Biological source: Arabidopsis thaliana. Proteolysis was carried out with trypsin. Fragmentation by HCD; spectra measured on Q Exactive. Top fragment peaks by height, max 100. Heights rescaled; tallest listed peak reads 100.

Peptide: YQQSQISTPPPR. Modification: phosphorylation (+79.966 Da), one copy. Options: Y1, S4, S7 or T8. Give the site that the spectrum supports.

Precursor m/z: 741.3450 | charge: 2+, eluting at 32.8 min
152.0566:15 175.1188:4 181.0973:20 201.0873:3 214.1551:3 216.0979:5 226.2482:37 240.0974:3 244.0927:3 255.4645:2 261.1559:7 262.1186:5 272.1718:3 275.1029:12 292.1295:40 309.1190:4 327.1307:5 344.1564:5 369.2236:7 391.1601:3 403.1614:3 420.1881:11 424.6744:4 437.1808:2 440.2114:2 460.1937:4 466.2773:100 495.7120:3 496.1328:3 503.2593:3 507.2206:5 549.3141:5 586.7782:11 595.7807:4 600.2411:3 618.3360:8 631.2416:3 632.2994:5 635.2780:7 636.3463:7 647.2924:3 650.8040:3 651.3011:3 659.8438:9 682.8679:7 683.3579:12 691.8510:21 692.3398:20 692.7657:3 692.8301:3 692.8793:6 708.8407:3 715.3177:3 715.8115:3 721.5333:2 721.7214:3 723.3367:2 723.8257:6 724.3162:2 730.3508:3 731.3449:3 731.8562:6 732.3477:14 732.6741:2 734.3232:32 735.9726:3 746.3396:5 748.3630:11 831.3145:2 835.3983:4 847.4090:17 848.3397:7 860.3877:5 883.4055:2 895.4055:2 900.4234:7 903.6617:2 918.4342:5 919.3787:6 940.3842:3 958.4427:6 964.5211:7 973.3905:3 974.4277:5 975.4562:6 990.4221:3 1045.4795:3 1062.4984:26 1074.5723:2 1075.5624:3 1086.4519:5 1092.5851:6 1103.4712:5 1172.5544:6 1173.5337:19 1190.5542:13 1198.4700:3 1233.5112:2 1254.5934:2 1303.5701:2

What is seen for y(5) at 647.2924 and b(7) at 835.3983 fits T8 and does not fit S7. Putting the modification on T8 matches y(6) at 734.3232, b(6) at 748.3630 and y(7) at 847.4090; putting it on S4 does not. Take b(2) at 292.1295, y(6) at 734.3232 and y(9) at 1062.4984: this evidence fits T8 and not Y1. The residue carrying it is T8: YQQSQIST(+79.97)PPPR.

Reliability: very high, 99%
Fragment ions:
175.12  y(1)
272.17  y(2)
369.22  y(3)
466.28  y(4)
647.29  y(5)
734.32  y(6)
847.41  y(7)
1062.50  y(9)
1190.55  y(10)
595.78  y(10)(2+)
292.13  b(2)
420.19  b(3)
507.22  b(4)
635.28  b(5)
748.36  b(6)
835.40  b(7)
549.31  y(5)-H3PO4
636.35  y(6)-H3PO4
958.44  y(8)-NH3
964.52  y(9)-H3PO4
1045.48  y(9)-NH3
1092.59  y(10)-H3PO4
1172.55  y(10)-H2O
1173.53  y(10)-NH3
586.78  y(10)-H2O(2+)
650.80  y(11)-H2O(2+)
651.30  y(11)-NH3(2+)
275.10  b(2)-NH3
403.16  b(3)-NH3
730.35  b(6)-H2O
918.43  b(8)-H3PO4
216.10  int(QS)
344.16  int(QQS)
Apparently also in the isolation window: FNEQEAEAAEENNNENQNK [z=3] - y(2) 261.16, b(2) 262.12, b(3) 391.16, y(4) 503.26, y(5) 632.30, y(6) 746.34, b(7) 848.34, y(7) 860.39, b(8) 919.38, y(8) 974.43, b(9) 990.42, y(9) 1103.47